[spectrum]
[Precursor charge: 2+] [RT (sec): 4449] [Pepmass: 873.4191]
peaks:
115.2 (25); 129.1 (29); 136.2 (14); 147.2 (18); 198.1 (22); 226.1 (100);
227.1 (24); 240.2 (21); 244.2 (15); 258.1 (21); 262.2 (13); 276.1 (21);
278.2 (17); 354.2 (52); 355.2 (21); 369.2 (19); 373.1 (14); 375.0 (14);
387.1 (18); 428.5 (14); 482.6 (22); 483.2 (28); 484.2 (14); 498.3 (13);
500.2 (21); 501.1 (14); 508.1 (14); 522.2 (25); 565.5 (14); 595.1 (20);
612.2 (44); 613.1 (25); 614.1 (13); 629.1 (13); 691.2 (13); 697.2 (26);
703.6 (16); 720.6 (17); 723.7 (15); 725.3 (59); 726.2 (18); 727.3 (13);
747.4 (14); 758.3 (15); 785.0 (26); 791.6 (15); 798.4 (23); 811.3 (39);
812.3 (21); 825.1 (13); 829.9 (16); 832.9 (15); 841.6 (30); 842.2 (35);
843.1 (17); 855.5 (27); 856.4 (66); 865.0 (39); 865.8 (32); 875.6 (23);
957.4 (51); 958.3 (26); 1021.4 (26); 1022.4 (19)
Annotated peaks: 129.1 y1-H2O, 147.2 y1, 198.1 a2, 226.1 b2, 258.1 y2-H2O, 276.1 y2, 354.2 b3, 483.2 b4, 522.2 y4, 612.2 b5, 725.3 b6, 726.2 b6+i, 811.3 y7, 812.3 y7+i, 1021.4 y9
Peptide matches: {"PQQEELPLSSDM[+15.9949]VEK": "99%"}
Mods: oxidation on M12 | Formula: C73H120N18O29S | Error: +2.7 ppm | Backbone bonds with an ion: 9 of 14 | Neutral mass: 1744.824 Da | Order not shown by the fragments: P1-Q2, P7-L8, S9-D11, M12-V13

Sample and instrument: Protein digestion was performed with trypsin. Fragmented by HCD. Expect fragment mass errors of up to 0.5 m/z.